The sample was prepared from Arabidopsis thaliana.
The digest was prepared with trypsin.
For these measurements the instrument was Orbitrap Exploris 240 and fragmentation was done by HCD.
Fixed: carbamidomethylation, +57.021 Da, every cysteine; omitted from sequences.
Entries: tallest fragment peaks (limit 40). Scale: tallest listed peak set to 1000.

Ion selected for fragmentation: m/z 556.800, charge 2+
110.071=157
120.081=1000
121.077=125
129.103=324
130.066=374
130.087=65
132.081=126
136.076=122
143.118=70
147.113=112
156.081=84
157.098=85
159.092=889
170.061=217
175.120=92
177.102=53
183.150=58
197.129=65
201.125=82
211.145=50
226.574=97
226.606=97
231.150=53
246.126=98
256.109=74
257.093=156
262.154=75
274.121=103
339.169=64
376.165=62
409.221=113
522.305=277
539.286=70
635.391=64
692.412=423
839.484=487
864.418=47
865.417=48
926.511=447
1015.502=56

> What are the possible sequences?
WSFGILFSR, 99%

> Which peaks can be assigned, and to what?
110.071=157 [unknown]
120.081=1000 [imm(F)]
121.077=125 [unknown]
129.103=324 [unknown]
130.066=374 [unknown]
130.087=65 [unknown]
132.081=126 [unknown]
136.076=122 [unknown]
143.118=70 [unknown]
147.113=112 [unknown]
156.081=84 [unknown]
157.098=85 [unknown]
159.092=889 [imm(W)]
170.061=217 [unknown]
175.120=92 [y1]
177.102=53 [unknown]
183.150=58 [unknown]
197.129=65 [unknown]
201.125=82 [unknown]
211.145=50 [unknown]
226.574=97 [unknown]
226.606=97 [unknown]
231.150=53 [unknown]
246.126=98 [a2]
256.109=74 [b2-H2O]
257.093=156 [unknown]
262.154=75 [y2]
274.121=103 [b2]
339.169=64 [unknown]
376.165=62 [unknown]
409.221=113 [y3]
522.305=277 [y4]
539.286=70 [unknown]
635.391=64 [y5]
692.412=423 [y6]
839.484=487 [y7]
864.418=47 [unknown]
865.417=48 [unknown]
926.511=447 [y8]
1015.502=56 [unknown]